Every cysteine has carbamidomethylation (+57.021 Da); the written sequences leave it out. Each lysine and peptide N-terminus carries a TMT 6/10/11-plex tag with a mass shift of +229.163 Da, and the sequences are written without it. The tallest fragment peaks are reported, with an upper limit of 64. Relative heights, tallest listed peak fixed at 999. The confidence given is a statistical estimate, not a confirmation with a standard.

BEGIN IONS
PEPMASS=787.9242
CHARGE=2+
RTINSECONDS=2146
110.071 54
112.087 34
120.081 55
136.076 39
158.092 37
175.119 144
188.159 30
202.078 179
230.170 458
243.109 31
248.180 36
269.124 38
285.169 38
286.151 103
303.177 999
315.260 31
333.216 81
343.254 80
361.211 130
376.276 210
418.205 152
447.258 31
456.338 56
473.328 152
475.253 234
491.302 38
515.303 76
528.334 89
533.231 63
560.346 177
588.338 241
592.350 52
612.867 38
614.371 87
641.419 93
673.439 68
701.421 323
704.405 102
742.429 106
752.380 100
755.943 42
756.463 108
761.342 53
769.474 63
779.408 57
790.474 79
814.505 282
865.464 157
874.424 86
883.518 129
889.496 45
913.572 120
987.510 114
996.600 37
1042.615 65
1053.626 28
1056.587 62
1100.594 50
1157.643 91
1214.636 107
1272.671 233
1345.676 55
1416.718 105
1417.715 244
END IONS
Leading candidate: MNILLVEDDQR
Match confidence: confident, 99%
PTMs: only the fixed ones
Molecular formula: C64[13C]4H116N17[15N]O22S
Precursor error: +0.1 ppm
Share of listed intensity explained: 60%
Bonds covered: 10 of 10
Residues whose order the peaks leave open: none
Ions assigned:
ion	m/z
immonium R-NH3	112.09
y1-NH3	158.09
y1	175.12
whole tag	230.17
y2-H2O	285.17
y2-NH3	286.15
y2	303.18
a1	333.22
b1	361.21
y3	418.21
a2	447.26
b2	475.25
y4	533.23
a3	560.35
b3	588.34
b4	701.42
y6	761.34
prec-NH3(2+)	779.41
b5	814.51
y7	874.42
b6	913.57
y8	987.51
b7	1042.62
y9	1100.59
b8	1157.64
y10	1214.64
b9	1272.67

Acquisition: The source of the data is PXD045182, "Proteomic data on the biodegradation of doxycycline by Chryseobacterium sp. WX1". The biological material was derived from Chryseobacterium sp. P567. Sample details: strain: WX1; material: cells; time: 24 h; medium: doxycycline degradation medium. Enzymatic digestion was performed using trypsin. Run on Orbitrap Exploris 480, fragmented with HCD.